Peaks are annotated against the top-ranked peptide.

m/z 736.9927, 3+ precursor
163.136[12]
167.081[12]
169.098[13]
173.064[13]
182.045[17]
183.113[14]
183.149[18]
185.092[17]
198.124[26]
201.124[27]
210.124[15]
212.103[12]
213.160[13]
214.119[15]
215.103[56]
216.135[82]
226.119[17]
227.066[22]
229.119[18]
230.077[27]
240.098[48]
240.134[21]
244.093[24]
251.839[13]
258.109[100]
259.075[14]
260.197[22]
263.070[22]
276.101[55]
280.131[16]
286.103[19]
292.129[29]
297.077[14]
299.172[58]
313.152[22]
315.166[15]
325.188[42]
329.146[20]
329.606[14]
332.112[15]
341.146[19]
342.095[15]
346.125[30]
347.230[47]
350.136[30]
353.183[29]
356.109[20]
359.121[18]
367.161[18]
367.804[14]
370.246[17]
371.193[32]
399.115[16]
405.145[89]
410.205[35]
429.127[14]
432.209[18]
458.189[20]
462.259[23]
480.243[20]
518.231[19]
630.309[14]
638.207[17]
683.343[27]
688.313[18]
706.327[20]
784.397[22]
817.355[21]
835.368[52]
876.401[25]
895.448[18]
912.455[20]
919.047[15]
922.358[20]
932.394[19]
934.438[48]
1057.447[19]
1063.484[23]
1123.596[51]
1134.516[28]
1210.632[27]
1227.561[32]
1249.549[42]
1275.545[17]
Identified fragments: 215.103: b2; 835.368: y7; 934.438: y8; 347.230: y3; 1249.549: y11; 1134.516: y10; 876.401: y16(2+); 1063.484: y9; 462.259: y4; 260.197: y2; 817.355: y7-H2O; 329.146: b3; 458.189: b4; 706.327: y6; 932.394: y17-NH3(2+); 1057.447: b10-H2O; 432.209: int(TSKD); 359.121: int(DNE); 688.313: y6-H2O; 1275.545: b12; 332.112: int(EDS); 315.166: int(KDA)
Candidate: VDNEGETSKDAEVEDEDSKL - high, 99%
Modifications: none; Mass error: +0.4 ppm; Species: Caenorhabditis elegans; Residues whose order the peaks leave open: V1-D2, G5-K9, D15-E16, K19-L20

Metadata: The sample was obtained from Caenorhabditis elegans. The sample: strain: syp-4::ha(ie29); gfp::cosa-1(meIs8); genotype: HA-tagged SYP-4, GFP-tagged COSA-1; material: meiotic nuclei from germline; time: young adult (48 hours after L1); medium: peptone-enriched nematode growth medium with E. coli OP50; treatment: bait: anti-HA antibody (SYP-4::HA); extract: anti-HA immunoprecipitation, in-gel digestion. Enzyme used for proteolysis: chymotrypsin.